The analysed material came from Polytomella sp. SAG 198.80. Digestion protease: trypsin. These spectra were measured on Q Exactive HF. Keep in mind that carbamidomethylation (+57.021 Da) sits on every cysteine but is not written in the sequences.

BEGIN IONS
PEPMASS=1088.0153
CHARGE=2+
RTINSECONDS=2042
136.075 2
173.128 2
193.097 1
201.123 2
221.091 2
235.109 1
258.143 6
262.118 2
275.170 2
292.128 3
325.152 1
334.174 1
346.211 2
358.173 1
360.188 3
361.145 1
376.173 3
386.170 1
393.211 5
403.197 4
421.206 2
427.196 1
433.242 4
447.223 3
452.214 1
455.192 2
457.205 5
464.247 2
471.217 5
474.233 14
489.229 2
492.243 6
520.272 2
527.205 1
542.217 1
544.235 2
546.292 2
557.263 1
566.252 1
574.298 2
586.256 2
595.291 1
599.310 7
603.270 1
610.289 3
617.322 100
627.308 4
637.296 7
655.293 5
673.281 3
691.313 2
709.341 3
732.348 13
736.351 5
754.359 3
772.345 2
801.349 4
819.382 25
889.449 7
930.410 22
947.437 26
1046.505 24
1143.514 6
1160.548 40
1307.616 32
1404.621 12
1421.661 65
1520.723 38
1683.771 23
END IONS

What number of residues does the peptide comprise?
Peptide length = 20 residues.

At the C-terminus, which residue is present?
Residue: lysine (K).

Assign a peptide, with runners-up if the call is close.
SLGYAYVNFNVQSDPSSAQK, secure, 99%

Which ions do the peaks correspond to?
617.322 y6 | 1421.661 y13 | 1160.548 y11 | 1520.723 y14 | 1307.616 y12 | 947.437 y9 | 819.382 y8 | 1046.505 y10 | 930.410 y9-NH3 | 474.233 b5-H2O | 732.348 y7 | 1404.621 y13-NH3 | 637.296 b6-H2O | 599.310 y6-H2O | 1143.514 y11-NH3 | 492.243 b5 | 258.143 b3 | 393.211 a4 | 471.217 int. PSSAQ | 403.197 b4-H2O | 433.242 y4 | 292.128 int. GYA | 136.075 imm(Y) | 464.247 a5 | 520.272 y5 | 455.192 int. GYAY | 275.170 y2 | 201.123 b2 | 421.206 b4 | 262.118 int. NF | 221.091 int. GY | 173.128 a2 | 235.109 int. YA | 193.097 int. GY-CO | 334.174 int. LGY

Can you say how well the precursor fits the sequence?
Compared with the calculated m/z (1088.0213), the error amounts to -5.5 ppm.

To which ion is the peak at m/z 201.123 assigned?
m/z 201.123 is due to b2, that is, the first 2 residues (SL), charge 1+.

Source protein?
Polyadenylate-binding protein (PPAR00522_LOCUS1012, A0A7S0UN68, Polytomella parva), residues 78 to 97 (shared; other genes: 3).

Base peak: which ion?
That peak, m/z 617.322, is y6: the last 6 residues (PSSAQK), charge 1+.